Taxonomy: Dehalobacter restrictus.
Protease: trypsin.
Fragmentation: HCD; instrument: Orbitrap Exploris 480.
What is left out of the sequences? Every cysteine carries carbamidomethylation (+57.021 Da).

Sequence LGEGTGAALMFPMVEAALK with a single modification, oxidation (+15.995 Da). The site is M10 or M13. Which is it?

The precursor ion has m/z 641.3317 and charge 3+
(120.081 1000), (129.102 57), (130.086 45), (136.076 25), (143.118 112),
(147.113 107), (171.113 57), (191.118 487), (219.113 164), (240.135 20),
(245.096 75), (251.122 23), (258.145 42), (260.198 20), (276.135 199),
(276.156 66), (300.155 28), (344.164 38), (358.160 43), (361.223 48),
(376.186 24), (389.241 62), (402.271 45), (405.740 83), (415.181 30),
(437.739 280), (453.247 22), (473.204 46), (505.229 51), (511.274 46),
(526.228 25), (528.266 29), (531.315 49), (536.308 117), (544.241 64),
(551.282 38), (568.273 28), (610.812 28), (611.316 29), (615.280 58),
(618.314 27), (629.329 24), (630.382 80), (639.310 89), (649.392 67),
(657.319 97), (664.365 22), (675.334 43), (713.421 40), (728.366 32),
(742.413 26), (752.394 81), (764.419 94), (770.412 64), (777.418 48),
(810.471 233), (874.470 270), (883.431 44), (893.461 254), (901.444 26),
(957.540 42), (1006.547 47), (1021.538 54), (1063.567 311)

Evidence: y8++ at 437.739, y8 at 874.470 and y9 at 1021.538. Fits M13. Does not fit M10. So it is M13: LGEGTGAALMFPM(+15.99)VEAALK.

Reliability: near certain
Peak identities:
Imm-F	120.081
y1-H2O	129.102
y1-NH3	130.086
a2	143.118
y1	147.113
b2	171.113
int. PM(+15.99)	245.096
y2	260.198
b3	300.155
int. PM(+15.99)V	344.164
y4	402.271
y8-CH4SO++	405.740
y8++	437.739
int. PM(+15.99)VE	473.204
y9++	511.274
y5	531.315
int. PM(+15.99)VEA	544.241
b7-H2O	568.273
int. PM(+15.99)VEAA	615.280
a8	629.329
y6	630.382
b8-H2O	639.310
b8	657.319
y7-CH4SO	713.421
b9-H2O	752.394
y7	777.418
y8-CH4SO	810.471
y8	874.470
b10-H2O	883.431
b10	901.444
y9-CH4SO	957.540
y9	1021.538
Further peaks fit a co-eluting peptide: AFGIEDIFIEK [z=2] - b2 219.113, b3 276.135, y2 276.156, y3 389.241, y4 536.308, y5 649.392, y6 764.419, y7 893.461, y8 1006.547, y9 1063.567